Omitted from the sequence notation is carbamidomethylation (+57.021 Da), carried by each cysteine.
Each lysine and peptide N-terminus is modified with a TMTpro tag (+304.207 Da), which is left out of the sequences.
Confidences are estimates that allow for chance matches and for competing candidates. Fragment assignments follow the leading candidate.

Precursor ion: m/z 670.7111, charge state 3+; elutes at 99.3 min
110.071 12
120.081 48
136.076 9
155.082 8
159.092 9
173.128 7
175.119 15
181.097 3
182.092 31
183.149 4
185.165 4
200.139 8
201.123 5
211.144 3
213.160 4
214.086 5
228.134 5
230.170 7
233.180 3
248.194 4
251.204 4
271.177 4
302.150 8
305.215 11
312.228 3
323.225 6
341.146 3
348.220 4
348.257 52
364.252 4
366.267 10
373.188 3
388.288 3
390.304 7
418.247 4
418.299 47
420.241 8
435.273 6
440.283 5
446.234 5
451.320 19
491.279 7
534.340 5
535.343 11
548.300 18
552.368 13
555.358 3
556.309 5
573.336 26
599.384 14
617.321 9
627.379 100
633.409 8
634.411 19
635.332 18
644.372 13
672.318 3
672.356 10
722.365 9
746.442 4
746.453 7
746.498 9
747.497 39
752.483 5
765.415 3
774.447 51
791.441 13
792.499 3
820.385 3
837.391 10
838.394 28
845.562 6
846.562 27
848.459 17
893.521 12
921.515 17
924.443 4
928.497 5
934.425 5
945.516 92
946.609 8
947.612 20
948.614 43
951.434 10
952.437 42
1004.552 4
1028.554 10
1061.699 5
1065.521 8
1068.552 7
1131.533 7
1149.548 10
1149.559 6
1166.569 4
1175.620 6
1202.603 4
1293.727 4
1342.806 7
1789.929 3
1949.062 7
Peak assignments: y1 (175.119), y3 (435.273), y4 (534.340), y5 (633.409), y6 (746.498), y7 (845.562), y8 (946.609), b1 (420.241), b2 (491.279), b3 (548.300), b4 (635.332), b5 (722.365), b6 (837.391), b7 (951.434), y2-NH3 (271.177), y3-NH3 (418.247), b4-H2O (617.321), immonium F (120.081), tag ion (305.215)
Best hit: DAGSSDNITVIVVFLR
Confidence: secure
PTMs: only the fixed ones; Molecular formula: C83[13C]7H149N21[15N]2O28; Theoretical neutral mass: 2009.1118 Da; Precursor mass error: -0.2 ppm; Matched intensity: 17%; From protein: Protein phosphatase 1E (Ppm1e, Q80Z30); Protein's organism: Rattus norvegicus; Observed mass: 2009.111 Da; Residues the ladder does not order: F14-L15

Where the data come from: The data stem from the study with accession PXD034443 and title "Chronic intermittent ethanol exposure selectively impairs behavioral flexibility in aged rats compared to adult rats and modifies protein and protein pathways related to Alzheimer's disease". The biological material was derived from Rattus norvegicus. Sample conditions: material: hippocampus; time: aged (70 weeks old at start); tmt mix: ethanol gavage and water gavage rats; fraction: 8. The digestion used trypsin. Mass spectrometer used: Q Exactive HF.